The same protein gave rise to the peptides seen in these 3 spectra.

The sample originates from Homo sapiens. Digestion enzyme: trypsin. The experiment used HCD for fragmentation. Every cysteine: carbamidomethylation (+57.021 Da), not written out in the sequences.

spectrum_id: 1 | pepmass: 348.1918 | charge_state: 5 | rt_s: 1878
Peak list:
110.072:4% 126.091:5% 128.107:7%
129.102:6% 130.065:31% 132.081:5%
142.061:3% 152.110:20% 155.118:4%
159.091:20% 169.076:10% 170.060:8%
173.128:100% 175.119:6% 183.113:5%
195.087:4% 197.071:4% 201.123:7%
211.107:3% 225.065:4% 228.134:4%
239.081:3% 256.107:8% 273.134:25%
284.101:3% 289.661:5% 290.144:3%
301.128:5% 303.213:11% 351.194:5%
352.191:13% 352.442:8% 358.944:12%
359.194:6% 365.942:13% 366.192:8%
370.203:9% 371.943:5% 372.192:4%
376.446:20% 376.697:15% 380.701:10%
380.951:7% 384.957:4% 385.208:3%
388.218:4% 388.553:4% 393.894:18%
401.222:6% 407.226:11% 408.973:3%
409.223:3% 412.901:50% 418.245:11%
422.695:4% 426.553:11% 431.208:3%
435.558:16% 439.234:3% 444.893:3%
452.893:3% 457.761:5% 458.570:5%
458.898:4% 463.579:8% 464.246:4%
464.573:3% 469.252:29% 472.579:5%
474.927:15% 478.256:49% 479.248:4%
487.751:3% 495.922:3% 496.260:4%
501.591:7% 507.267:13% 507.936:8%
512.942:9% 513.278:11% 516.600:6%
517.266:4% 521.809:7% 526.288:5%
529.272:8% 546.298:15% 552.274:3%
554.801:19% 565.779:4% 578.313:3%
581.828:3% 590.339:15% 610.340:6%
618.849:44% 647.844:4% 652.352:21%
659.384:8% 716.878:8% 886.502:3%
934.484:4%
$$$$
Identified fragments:
* 303.213 = y_2+
* 152.110 = y_2++
* 418.245 = y_3+
* 546.298 = y_4+
* 659.384 = y_5+
* 886.502 = y_7+
* 521.809 = y_8++
* 590.339 = y_9++
* 393.894 = y_9+++
* 618.849 = y_10++
* 412.901 = y_10+++
* 474.927 = y_11+++
* 512.942 = y_12+++
* 201.123 = b_2+
* 129.102 = y_1-H2O+
* 529.272 = y_4-NH3+
* 581.828 = y_9-NH3++
* 610.340 = y_10-NH3++
* 183.113 = b_2-H2O+
* 173.128 = a_2+
* 513.278 = int. LQDR
* 110.072 = imm. H
* 159.091 = imm. W
Call: SLNWGHRVQLQDRK
Certainty: confident, 99%

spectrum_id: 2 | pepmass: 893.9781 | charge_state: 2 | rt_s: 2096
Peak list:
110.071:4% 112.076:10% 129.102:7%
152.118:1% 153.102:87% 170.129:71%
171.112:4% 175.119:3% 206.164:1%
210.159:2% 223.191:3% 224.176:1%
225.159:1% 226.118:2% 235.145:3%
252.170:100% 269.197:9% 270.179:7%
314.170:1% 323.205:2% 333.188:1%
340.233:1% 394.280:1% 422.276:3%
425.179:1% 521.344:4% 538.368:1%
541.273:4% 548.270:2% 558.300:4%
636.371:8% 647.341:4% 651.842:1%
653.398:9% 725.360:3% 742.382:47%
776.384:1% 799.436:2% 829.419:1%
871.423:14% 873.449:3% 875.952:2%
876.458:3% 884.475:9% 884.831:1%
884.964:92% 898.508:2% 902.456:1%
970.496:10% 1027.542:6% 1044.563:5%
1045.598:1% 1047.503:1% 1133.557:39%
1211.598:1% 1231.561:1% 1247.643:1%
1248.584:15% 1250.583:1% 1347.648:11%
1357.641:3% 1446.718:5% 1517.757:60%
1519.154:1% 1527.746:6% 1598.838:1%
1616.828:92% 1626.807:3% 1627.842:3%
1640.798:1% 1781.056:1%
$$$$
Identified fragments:
* 175.119 = y_1+
* 333.188 = y_3+
* 558.300 = y_5+
* 742.382 = y_7+
* 871.423 = y_8+
* 970.496 = y_9+
* 1133.557 = y_10+
* 1248.584 = y_11+
* 1347.648 = y_12+
* 1446.718 = y_13+
* 1517.757 = y_14+
* 1616.828 = y_15+
* 171.112 = b_1+
* 270.179 = b_2+
* 541.273 = y_5-NH3+
* 725.360 = y_7-NH3+
* 1231.561 = y_11-NH3+
* 252.170 = b_2-H2O+
* 323.205 = b_3-H2O+
* 422.276 = b_4-H2O+
* 521.344 = b_5-H2O+
* 636.371 = b_6-H2O+
* 799.436 = b_7-H2O+
* 898.508 = b_8-H2O+
* 1027.542 = b_9-H2O+
* 884.964 = prec-H2O++
* 226.118 = int. PQ
* 314.170 = int. VVD
Call: (ac)-KVAVVDYVEPSPQGTR
Certainty: fairly confident, 90%

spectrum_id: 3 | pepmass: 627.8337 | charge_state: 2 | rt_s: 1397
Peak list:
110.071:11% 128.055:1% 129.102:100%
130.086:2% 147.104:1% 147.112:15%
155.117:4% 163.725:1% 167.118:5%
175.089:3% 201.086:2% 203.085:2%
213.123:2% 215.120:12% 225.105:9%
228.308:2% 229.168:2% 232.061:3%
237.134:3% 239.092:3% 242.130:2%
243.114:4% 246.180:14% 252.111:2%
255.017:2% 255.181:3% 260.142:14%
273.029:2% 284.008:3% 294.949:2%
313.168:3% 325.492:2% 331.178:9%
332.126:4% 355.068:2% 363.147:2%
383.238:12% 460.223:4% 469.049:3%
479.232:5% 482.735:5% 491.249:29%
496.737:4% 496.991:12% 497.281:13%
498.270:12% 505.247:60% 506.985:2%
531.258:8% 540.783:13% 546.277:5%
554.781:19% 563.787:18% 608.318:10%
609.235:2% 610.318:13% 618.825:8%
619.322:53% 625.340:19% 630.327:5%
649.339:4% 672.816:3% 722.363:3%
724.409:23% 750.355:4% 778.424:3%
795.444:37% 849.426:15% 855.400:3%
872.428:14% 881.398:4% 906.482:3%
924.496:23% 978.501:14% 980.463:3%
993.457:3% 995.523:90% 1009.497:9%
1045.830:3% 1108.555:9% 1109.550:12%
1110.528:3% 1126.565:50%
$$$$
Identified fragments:
* 147.112 = y_1+
* 246.180 = y_2+
* 383.238 = y_3+
* 497.281 = y_4+
* 625.340 = y_5+
* 724.409 = y_6+
* 795.444 = y_7+
* 924.496 = y_8+
* 995.523 = y_9+
* 498.270 = y_9++
* 1126.565 = y_10+
* 563.787 = y_10++
* 260.142 = b_2+
* 331.178 = b_3+
* 460.223 = b_4+
* 531.258 = b_5+
* 630.327 = b_6+
* 872.428 = b_8+
* 505.247 = b_9++
* 1108.555 = b_10+
* 554.781 = b_10++
* 129.102 = y_1-H2O+
* 130.086 = y_1-NH3+
* 608.318 = y_5-NH3+
* 778.424 = y_7-NH3+
* 906.482 = y_8-H2O+
* 978.501 = y_9-NH3+
* 242.130 = b_2-H2O+
* 243.114 = b_2-NH3+
* 313.168 = b_3-H2O+
* 855.400 = b_8-NH3+
* 496.737 = b_9-NH3++
* 618.825 = prec-H2O++
* 619.322 = prec-NH3++
* 175.089 = int. MA-CO
* 201.086 = int. AE
* 203.085 = int. MA
* 237.134 = int. HV
* 252.111 = int. NH
* 332.126 = int. MAE
* 479.232 = int. VQNH
* 110.071 = imm. H
Call: KMAEAVQNHVK
Certainty: confident, 99%

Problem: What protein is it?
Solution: Thioredoxin reductase 2, mitochondrial (TXNRD2, Q9NNW7).

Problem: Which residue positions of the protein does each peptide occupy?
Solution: KVAVVDYVEPSPQGTR (64-79), KMAEAVQNHVK (127-137), SLNWGHRVQLQDRK (138-151).

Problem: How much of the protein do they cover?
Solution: 8% coverage, from 41 of 524 residues.